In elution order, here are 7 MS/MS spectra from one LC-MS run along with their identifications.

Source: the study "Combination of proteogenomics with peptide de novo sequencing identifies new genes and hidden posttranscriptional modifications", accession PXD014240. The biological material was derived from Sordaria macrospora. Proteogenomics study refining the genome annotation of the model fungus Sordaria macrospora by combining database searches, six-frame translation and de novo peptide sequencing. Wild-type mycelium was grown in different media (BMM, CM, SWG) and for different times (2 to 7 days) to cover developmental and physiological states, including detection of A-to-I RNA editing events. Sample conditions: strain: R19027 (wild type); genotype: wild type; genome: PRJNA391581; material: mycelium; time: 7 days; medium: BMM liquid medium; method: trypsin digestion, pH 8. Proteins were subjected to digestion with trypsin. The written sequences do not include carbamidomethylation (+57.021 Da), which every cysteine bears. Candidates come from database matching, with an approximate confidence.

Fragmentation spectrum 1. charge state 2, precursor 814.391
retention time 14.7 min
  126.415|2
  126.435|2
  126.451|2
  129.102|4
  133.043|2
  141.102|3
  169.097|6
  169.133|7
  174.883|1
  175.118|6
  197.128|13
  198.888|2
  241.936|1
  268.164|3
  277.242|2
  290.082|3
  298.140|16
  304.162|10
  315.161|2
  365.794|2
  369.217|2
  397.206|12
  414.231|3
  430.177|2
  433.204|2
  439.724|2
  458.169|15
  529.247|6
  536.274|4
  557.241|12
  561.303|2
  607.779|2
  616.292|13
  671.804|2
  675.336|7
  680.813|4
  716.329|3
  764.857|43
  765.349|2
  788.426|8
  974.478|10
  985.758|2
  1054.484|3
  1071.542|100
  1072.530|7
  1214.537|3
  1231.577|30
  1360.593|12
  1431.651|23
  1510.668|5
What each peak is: y1 at 175.118, y2 at 304.162, y3 at 433.204, y4 at 561.303, y5 at 675.336, y6 at 788.426, y8 at 974.478, y9 at 1071.542, y9(2+) at 536.274, y10 at 1231.577, y10(2+) at 616.292, y11 at 1360.593, y11(2+) at 680.813, y12 at 1431.651, y12(2+) at 716.329, y13(2+) at 764.857, b2 at 197.128, b3 at 268.164, b4 at 397.206, b5 at 557.241, y10-NH3 at 1214.537, y10-NH3(2+) at 607.779, y11-H2O(2+) at 671.804, y13-H2O at 1510.668, a2 at 169.133, a5 at 529.247, internal-PA-CO at 141.102, internal-PA at 169.097, internal-EC at 290.082, internal-PAE at 298.140, internal-PAEC at 458.169, imm(C(cam)) at 133.043
Sequence: VPAECPGELNKEER
How sure: almost certain, 99%

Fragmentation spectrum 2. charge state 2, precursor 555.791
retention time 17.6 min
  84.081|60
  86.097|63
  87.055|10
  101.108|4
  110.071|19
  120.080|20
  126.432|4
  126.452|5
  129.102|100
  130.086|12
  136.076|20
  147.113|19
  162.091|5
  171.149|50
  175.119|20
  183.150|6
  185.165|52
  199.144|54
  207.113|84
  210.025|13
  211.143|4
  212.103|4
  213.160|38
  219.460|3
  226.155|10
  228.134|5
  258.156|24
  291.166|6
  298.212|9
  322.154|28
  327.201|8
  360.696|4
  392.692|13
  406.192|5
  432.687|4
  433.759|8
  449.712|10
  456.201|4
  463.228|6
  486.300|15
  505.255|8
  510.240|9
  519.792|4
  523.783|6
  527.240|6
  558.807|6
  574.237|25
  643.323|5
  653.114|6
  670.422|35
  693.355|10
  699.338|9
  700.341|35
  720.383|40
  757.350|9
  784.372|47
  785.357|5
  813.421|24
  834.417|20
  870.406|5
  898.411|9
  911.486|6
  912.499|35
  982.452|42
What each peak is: y1 at 175.119, y2 at 322.154, y4 at 574.237, y6 at 784.372, y6(2+) at 392.692, y7 at 898.411, y7(2+) at 449.712, b2 at 213.160, b3 at 327.201, y2-CH4SO at 258.156, y4-CH4SO at 510.240, y7-CH4SO at 834.417, a2 at 185.165, internal-PLHD at 463.228, imm(L/I) at 86.097, imm(N) at 87.055, imm(H) at 110.071
Sequence: VLNPLHDM[+15.9949]R
How sure: almost certain, 98%

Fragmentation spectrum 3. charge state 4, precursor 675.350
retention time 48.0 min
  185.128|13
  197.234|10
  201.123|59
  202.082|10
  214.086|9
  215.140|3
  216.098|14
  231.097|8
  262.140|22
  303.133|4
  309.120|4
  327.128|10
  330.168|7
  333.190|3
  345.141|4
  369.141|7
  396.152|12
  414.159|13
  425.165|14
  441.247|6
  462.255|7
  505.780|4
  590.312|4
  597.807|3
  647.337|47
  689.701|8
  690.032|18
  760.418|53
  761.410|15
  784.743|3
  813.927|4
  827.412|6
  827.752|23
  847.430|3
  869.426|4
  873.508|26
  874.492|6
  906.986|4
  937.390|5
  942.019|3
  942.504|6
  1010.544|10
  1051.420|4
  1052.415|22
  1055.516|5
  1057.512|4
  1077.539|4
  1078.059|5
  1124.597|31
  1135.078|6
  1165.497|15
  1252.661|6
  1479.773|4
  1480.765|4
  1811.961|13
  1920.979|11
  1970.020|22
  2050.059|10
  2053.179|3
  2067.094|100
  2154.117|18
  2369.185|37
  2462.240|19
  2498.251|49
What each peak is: y2 at 262.140, y4 at 462.255, y6 at 590.312, y7 at 647.337, y8 at 760.418, y9 at 873.508, y10 at 1010.544, y10(2+) at 505.780, y11 at 1124.597, y12 at 1252.661, y14 at 1479.773, y15(2+) at 813.927, y17 at 1811.961, y18(2+) at 942.019, y19 at 1970.020, y20 at 2067.094, y20(3+) at 689.701, y21 at 2154.117, y23 at 2369.185, y24 at 2498.251, b2 at 201.123, b3 at 330.168, y20-NH3 at 2050.059, b11-NH3 at 1055.516, b18-H2O at 1920.979, internal-NS at 202.082, internal-TN at 216.098, internal-ET at 231.097, internal-ETN-H2O at 327.128, internal-GKF at 333.190, internal-ETN at 345.141, internal-PSAGK at 441.247, y20(3+) isotope at 690.032, y14 isotope at 1480.765
Sequence: SIETNSPSAGKFNLQNHLLGGASIDK
How sure: almost certain, 99%

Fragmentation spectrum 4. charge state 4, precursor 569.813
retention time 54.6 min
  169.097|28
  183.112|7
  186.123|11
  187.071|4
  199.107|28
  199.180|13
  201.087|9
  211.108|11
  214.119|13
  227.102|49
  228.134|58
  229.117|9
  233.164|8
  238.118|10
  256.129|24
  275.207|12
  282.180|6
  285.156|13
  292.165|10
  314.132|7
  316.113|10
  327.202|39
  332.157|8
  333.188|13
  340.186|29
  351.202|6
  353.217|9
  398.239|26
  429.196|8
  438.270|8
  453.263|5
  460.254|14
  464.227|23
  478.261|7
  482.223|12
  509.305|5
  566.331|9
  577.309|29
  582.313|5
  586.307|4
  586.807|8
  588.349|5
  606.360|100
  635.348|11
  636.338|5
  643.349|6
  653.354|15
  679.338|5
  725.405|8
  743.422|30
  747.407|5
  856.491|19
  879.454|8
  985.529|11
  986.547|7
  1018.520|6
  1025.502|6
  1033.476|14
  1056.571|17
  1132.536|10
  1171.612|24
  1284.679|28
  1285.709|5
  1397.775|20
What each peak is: y2 at 275.207, y3 at 438.270, y4 at 509.305, y5 at 606.360, y6 at 743.422, y7 at 856.491, y9 at 1056.571, y10 at 1171.612, y10(2+) at 586.307, y11 at 1284.679, y12 at 1397.775, b2 at 228.134, b3 at 327.202, b4 at 398.239, b6 at 566.331, b7 at 653.354, b9 at 879.454, y10-H2O(2+) at 577.309, b2-NH3 at 211.108, b5-NH3 at 478.261, b7-H2O at 635.348, b7-NH3 at 636.338, internal-AP at 169.097, internal-NV-CO at 186.123, internal-DA at 187.071, internal-PE-CO at 199.107, internal-AE at 201.087, internal-NV at 214.119, internal-PE at 227.102, internal-LD at 229.117, internal-PAS-H2O at 238.118, internal-PAS at 256.129, internal-NVA at 285.156, internal-YK at 292.165, internal-SPE at 314.132, internal-DAE at 316.113, internal-PAY at 332.157, internal-PEL at 340.186, internal-LDAE at 429.196, internal-PAYK at 460.254, internal-PASPE at 482.223
Sequence: INVAPASPELLDAELHPAYKK
How sure: almost certain, 99%

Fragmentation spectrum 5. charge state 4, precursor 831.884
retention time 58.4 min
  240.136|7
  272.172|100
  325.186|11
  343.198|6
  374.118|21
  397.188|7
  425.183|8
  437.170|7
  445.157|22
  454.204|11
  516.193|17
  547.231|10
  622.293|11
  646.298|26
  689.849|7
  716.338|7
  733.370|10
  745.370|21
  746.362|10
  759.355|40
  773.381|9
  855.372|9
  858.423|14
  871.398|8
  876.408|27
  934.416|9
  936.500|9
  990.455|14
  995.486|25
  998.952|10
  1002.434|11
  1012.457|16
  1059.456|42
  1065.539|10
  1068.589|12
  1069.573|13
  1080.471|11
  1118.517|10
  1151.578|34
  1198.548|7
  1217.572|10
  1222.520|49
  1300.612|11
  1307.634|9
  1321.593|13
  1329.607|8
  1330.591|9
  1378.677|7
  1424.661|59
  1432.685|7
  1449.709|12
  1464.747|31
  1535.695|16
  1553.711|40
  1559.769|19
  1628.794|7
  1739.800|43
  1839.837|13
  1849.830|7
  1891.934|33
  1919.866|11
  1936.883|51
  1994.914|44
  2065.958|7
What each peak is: y2 at 272.172, y4 at 547.231, y5 at 646.298, y6 at 745.370, y7 at 876.408, y9 at 1118.517, y11 at 1329.607, b4 at 425.183, b11 at 1217.572, b14 at 1559.769, b8-NH3 at 871.398, b12-H2O at 1300.612, b16-NH3 at 1849.830, internal-TLQ-H2O at 325.186, internal-TLQ at 343.198, internal-PNNQ at 454.204
Sequence: SAHESFKTSELTLQCFEPNNQMVVCDPR
How sure: highly likely, 90%
Likely co-fragmented peptide: GFGYYETIAGGSGAGPTWEGTDGVHVHMTNTR (4+, m/z 832.13): y6 at 759.355, y7 at 858.423, y8 at 995.486, y10 at 1151.578, y14 at 1553.711, y15 at 1739.800, y18 at 1994.914, y19 at 2065.958

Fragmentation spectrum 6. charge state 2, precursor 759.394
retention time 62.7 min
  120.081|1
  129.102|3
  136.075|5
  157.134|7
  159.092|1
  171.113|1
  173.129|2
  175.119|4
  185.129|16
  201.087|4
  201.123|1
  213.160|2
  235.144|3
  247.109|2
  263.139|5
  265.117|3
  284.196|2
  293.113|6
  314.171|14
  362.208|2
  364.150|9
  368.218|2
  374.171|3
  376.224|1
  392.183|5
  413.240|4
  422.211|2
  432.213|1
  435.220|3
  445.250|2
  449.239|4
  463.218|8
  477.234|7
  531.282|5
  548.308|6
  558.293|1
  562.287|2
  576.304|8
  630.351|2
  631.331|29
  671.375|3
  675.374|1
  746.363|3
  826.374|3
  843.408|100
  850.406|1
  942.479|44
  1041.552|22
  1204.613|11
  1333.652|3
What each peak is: y1 at 175.119, y4 at 445.250, y5 at 631.331, y6 at 746.363, y7 at 843.408, y7(2+) at 422.211, y8 at 942.479, y9 at 1041.552, y10 at 1204.613, y11 at 1333.652, b2 at 185.129, b3 at 314.171, b4 at 477.234, b5 at 576.304, b6 at 675.374, y7-NH3 at 826.374, b5-H2O at 558.293, a2 at 157.134, a4 at 449.239, a5 at 548.308, internal-AE at 201.087, internal-YV-CO at 235.144, internal-YV at 263.139, internal-EY-CO at 265.117, internal-EY at 293.113, internal-YVV at 362.208, internal-AEY at 364.150, internal-EYV-H2O at 374.171, internal-EYV at 392.183, internal-AEYV at 463.218, imm(Y) at 136.075, imm(W) at 159.092
Sequence: LAEYVVPDWAQAR
How sure: almost certain, 99%

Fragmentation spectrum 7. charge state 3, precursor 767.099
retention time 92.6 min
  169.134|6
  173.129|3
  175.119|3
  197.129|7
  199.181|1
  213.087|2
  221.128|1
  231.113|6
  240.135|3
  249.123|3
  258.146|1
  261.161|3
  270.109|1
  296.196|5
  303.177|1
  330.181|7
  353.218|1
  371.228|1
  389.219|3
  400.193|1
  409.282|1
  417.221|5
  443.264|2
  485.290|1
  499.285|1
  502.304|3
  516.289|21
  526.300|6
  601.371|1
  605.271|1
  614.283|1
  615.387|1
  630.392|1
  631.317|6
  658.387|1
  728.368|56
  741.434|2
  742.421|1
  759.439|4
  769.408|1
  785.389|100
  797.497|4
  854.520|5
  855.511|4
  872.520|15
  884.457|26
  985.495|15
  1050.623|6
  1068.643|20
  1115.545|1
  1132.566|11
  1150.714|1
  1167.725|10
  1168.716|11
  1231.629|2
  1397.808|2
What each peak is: y1 at 175.119, y2 at 303.177, y3 at 417.221, y4 at 516.289, y5 at 631.317, y6 at 728.368, y7 at 785.389, y8 at 884.457, y9 at 985.495, y10 at 1132.566, y11 at 1231.629, b2 at 258.146, b3 at 371.228, b4 at 499.285, b6 at 759.439, b7 at 872.520, b8(2+) at 485.290, b9 at 1068.643, b10 at 1167.725, y3-NH3 at 400.193, y5-NH3 at 614.283, y10-NH3 at 1115.545, b2-H2O at 240.135, b3-H2O at 353.218, b6-H2O at 741.434, b6-NH3 at 742.421, b7-H2O at 854.520, b9-H2O at 1050.623, b12-H2O at 1397.808, internal-PV-CO at 169.134, internal-PV at 197.129, internal-PD at 213.087, internal-FT-CO at 221.128, internal-FT-H2O at 231.113, internal-FT at 249.123, internal-FL at 261.161, internal-GPD at 270.109, internal-PVV at 296.196, internal-LQF at 389.219, internal-LPVV at 409.282, internal-PVVF at 443.264, internal-LQFL at 502.304
Sequence: EKLQFLLPVVFTVGPDVNQR
How sure: almost certain, 99%